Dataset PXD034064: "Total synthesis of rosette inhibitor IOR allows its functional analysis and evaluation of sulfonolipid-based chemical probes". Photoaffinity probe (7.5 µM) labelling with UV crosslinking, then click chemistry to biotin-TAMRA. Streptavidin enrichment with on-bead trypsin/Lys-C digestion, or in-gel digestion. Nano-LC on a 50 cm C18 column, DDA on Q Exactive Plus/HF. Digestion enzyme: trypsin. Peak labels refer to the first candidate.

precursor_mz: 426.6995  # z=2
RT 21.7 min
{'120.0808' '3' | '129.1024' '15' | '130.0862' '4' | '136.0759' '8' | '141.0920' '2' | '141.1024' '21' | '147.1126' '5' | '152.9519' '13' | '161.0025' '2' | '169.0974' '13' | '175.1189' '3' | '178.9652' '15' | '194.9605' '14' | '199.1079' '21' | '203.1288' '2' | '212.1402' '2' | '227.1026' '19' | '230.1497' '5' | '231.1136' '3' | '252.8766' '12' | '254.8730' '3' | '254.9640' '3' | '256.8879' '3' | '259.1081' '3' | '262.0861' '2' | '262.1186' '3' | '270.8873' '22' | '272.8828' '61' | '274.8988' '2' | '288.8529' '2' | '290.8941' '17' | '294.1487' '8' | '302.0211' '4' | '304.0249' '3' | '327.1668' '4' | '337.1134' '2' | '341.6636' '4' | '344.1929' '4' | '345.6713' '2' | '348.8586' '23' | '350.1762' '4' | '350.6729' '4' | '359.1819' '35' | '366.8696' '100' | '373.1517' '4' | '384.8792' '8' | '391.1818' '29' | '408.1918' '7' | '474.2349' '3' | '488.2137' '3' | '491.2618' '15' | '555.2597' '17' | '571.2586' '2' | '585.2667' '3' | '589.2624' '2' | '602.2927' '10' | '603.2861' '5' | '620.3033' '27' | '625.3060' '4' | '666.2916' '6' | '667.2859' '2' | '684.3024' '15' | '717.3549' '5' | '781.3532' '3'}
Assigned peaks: 147.11 (y1 +K) | 294.15 (y2 +M[+15.9949]) | 408.19 (y3 +N) | 555.26 (y4 +F) | 684.30 (y5 +E) | 781.35 (y6 +P) | 391.18 (y6++) | 169.10 (b2 +AP) | 129.10 (y1-H2O) | 130.09 (y1-NH3) | 230.15 (y2-CH4SO) | 344.19 (y3-CH4SO) | 491.26 (y4-CH4SO) | 620.30 (y5-CH4SO) | 666.29 (y5-H2O) | 717.35 (y6-CH4SO) | 359.18 (y6-CH4SO++) | 141.10 (a2) | 120.08 (F immonium)
Possible identities:
1) APEFNM[+15.9949]K (99%)
Formula: C37H57N9O12S | Precursor error: -0.3 ppm | Share of listed intensity explained: 35% | Backbone bonds with an ion: 6 of 6 | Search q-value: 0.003 | Measured neutral mass: 851.384 Da | Order not shown by the fragments: none